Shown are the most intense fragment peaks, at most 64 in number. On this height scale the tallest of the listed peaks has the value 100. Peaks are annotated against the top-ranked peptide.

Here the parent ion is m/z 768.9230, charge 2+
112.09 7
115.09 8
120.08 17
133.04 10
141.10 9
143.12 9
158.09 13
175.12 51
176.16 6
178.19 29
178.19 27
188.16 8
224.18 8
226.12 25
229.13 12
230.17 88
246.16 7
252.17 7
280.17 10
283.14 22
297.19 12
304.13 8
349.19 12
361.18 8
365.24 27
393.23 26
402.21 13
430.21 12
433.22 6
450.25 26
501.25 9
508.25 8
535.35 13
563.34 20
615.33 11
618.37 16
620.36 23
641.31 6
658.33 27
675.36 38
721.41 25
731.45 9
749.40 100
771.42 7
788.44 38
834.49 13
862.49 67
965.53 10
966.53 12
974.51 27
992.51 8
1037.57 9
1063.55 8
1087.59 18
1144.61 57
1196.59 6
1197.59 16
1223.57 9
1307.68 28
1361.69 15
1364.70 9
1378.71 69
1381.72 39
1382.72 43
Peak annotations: {"b5": 749.40, "cleaved tag": 230.17, "b6": 862.49, "b9": 1144.61, "y1": 175.12, "y6": 675.36, "y7": 788.44, "y9": 974.51, "y6-NH3": 658.33, "a1": 365.24, "b2": 450.25, "b1": 393.23, "a5": 721.41, "internal PQ": 226.12, "b4": 620.36, "internal PQG": 283.14, "b3": 563.34, "b8": 1087.59, "Imm-F": 120.08, "y1-NH3": 158.09, "a3": 535.35, "a6": 834.49, "internal PQGF": 430.21, "y2-NH3": 229.13, "internal PQGFA": 501.25, "y2": 246.16, "y7-NH3": 771.42, "Imm-R-NH3": 112.09, "y4-NH3": 433.22}
Proposed peptide: (tmt)-YGLGELPQGFAR 0.99
PTMs: a TMT 6/10/11-plex tag on the N-terminus
Error: +1.0 ppm
Intensity explained: 61%
Cleavages seen: 10 of 11
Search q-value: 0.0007
Cleavage: one end was not made by the enzyme
Order not fixed by the main ion series: P7-Q8

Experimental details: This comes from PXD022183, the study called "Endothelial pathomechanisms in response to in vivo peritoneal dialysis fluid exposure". The sample is from Homo sapiens. Peptides were produced with trypsin as the protease. Note that the data were acquired on Q Exactive with HCD fragmentation.